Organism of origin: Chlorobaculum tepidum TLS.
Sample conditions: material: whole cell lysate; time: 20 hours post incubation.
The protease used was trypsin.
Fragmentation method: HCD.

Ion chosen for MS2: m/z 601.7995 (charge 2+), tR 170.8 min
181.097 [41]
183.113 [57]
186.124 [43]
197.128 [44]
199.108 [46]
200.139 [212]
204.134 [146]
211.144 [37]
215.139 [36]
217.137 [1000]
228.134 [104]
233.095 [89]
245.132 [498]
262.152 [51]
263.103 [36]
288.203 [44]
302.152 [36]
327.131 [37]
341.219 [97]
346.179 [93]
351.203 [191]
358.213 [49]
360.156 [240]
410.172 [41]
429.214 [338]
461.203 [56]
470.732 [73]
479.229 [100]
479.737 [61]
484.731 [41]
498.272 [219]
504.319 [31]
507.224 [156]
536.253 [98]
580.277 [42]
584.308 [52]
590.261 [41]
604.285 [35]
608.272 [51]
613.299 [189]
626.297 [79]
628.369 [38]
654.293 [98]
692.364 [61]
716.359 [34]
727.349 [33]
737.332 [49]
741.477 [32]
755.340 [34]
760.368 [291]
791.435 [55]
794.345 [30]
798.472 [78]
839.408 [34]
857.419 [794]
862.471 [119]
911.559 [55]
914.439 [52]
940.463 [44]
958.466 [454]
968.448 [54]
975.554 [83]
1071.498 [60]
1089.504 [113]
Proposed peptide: IMTPFDFFGK (confidence 0.99)
PTMs: none; Chemical formula: C59H83N11O14S; Monoisotopic mass: 1201.5842 Da; Mass error: +0.2 ppm; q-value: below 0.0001; Taxon: Chlorobaculum tepidum; Precursor neutral mass: 1201.584 Da; Order not fixed by the main ion series: G9-K10
Peak assignments:
ion	m/z
y(2)	204.134
y(3)	351.203
y(4)	498.272
y(5)	613.299
y(6)	760.368
y(7)	857.419
y(7)(2+)	429.214
y(8)	958.466
y(8)(2+)	479.737
y(9)	1089.504
b(2)	245.132
b(3)	346.179
y(2)-18	186.124
y(7)-18	839.408
y(8)-18	940.463
y(8)-18(2+)	470.732
y(9)-18	1071.498
y(9)-18(2+)	536.253
a(2)	217.137
int. TP-18	181.097
int. TP	199.108
int. MT	233.095
int. FD	263.103
int. PFD	360.156
int. FDF	410.172
int. TPFD	461.203
int. PFDF	507.224
int. PFDFF	654.293